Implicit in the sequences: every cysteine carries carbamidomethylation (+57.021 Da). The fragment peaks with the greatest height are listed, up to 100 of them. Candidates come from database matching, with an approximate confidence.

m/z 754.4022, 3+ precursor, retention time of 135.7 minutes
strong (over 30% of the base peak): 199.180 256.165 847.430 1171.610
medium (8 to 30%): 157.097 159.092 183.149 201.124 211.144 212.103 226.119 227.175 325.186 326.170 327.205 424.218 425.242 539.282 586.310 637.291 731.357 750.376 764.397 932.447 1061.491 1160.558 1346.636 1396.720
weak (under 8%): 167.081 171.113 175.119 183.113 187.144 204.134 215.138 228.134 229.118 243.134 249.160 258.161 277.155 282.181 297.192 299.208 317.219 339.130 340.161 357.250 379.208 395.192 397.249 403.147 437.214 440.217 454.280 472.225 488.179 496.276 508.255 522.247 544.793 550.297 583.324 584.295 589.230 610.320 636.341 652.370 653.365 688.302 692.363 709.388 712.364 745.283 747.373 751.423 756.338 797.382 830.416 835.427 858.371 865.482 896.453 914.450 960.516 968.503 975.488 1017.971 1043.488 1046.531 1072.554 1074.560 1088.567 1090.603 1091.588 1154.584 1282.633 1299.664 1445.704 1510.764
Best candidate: GVVAPLDVNPQPNIPLEEFGR (0.99)
PTMs: none
Elemental formula: C102H161N27O31
Error: -0.2 ppm
Species: Aquifex aeolicus
Annotated peaks: 157.097 = b2, 171.113 = int VA, 175.119 = y1, 183.149 = int PL-CO, 201.124 = int LD-CO, 211.144 = int PL, 212.103 = int NP, 215.138 = int LE-CO, 226.119 = int PQ, 228.134 = int NI, 229.118 = int LD, 243.134 = int LE, 256.165 = b3, 282.181 = int APL, 299.208 = a4, 325.186 = int PNI, 326.170 = int PLD, 327.205 = b4, 340.161 = int NPQ, 379.208 = y3, 424.218 = y7²⁺, 425.242 = int PLDV, 437.214 = int NPQP, 508.255 = y4, 539.282 = int PLDVN, 550.297 = int PQPNI, 586.310 = y10²⁺, 637.291 = y5, 652.370 = b7, 747.373 = y13-NH3²⁺, 750.376 = y6, 847.430 = y7, 865.482 = b9, 960.516 = y8, 1074.560 = y9, 1090.603 = b11, 1154.584 = y10-NH3, 1171.610 = y10, 1282.633 = y11-NH3, 1299.664 = y11, 1396.720 = y12, 1510.764 = y13
Likely also present: LLTDGEWVWVEGYEEHIGK (3+, m/z 754.04): 204.134 = y2, 227.175 = b2, 317.219 = y3, 454.280 = y4, 712.364 = y6, 932.447 = y8, 1061.491 = y9, 1160.558 = y10, 1346.636 = y11, 1445.704 = y12

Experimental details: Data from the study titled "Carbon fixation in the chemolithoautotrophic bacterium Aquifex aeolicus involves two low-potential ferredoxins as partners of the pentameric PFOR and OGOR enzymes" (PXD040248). Source species: Aquifex aeolicus. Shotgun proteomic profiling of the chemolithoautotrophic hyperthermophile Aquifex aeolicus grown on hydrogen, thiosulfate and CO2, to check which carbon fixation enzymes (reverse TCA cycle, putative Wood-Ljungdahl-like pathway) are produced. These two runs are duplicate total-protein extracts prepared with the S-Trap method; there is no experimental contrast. Experimental condition: strain: VF5; material: cells; medium: SME mineral medium with thiosulfate under H2/CO2; time: late exponential phase; extract: total protein extract (5% SDS), S-Trap digestion. Protease used: trypsin. These are HCD spectra acquired on Q Exactive.